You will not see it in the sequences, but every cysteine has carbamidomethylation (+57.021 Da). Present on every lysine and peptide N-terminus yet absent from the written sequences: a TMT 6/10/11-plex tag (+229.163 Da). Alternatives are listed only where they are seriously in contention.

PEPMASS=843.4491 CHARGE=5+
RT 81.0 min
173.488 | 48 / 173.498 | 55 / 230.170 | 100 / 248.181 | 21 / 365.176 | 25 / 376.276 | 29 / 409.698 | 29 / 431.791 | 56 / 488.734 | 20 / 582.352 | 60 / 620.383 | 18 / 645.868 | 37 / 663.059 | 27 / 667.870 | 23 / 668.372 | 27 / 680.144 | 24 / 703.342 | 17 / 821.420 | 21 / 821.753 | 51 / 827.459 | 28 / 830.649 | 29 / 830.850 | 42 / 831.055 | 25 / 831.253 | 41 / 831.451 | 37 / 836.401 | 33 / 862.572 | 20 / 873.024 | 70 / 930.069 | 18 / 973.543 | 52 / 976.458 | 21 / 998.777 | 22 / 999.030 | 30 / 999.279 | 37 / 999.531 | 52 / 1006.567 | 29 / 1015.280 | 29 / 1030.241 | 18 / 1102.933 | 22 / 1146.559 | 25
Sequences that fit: {"AM[+15.9949]DTTAASMAVSDEKQDEIPKPSEDKEK": "90%"}
Chemical formula: C165[13C]20H307N38[15N]5O62S2
Monoisotopic mass: 4212.2156 Da
Explained intensity: 52%
Precursor neutral mass: 4212.209 Da
Explained peaks: 230.170 whole tag; 376.276 y_1; 431.791 y_3++; 582.352 y_9+++; 645.868 y_7++; 663.059 y_11+++; 830.649 precursor-CH4SO^5; 830.850 precursor-CH4SO^5 M+1; 831.055 precursor-CH4SO^5 M+2; 831.253 precursor-CH4SO^5 M+3; 836.401 b_6; 862.572 y_3; 873.024 y_9++; 973.543 y_17+++; 976.458 b_8-H2O; 1006.567 y_18+++; 1030.241 y_19+++; 1102.933 y_21+++

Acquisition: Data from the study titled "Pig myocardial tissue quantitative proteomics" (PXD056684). Material from Sus scrofa domesticus was analysed. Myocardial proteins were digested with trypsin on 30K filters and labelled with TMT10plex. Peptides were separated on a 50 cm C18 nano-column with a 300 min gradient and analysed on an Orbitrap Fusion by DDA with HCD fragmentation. Recorded for this sample: strain: Large White; material: myocardial tissue. For digestion, trypsin was used. Run on Orbitrap Fusion, fragmented with HCD.